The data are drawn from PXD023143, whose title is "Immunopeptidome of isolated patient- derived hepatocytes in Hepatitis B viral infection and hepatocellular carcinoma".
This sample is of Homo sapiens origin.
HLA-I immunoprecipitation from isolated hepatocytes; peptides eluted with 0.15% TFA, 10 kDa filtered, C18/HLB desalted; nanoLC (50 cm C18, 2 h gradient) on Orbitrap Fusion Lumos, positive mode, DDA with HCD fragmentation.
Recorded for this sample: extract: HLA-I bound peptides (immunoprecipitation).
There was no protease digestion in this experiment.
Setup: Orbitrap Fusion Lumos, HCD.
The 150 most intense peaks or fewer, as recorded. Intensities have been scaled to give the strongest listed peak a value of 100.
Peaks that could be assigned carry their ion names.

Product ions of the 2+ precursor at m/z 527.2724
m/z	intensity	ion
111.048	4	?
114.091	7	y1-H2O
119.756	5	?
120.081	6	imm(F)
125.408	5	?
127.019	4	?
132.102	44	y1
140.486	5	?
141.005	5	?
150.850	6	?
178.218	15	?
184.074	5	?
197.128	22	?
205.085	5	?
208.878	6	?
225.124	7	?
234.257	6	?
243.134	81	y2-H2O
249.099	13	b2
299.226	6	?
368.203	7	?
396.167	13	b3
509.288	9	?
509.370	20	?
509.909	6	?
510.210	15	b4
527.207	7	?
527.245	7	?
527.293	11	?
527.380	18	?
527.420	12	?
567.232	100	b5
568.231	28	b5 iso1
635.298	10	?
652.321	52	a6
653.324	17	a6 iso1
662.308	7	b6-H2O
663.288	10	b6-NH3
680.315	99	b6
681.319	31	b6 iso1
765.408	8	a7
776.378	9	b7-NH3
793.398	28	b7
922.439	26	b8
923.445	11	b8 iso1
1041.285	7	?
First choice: [-17.0265]-QHFNGLLEI
Reliability: near certain
Theoretical neutral mass: 1052.5291 Da; Error: +1.1 ppm; Share of listed intensity explained: 73%; Protein: Transportin-3 (TNPO3, Q9Y5L0); Residues: 536-544; Order not fixed by the main ion series: Q1-H2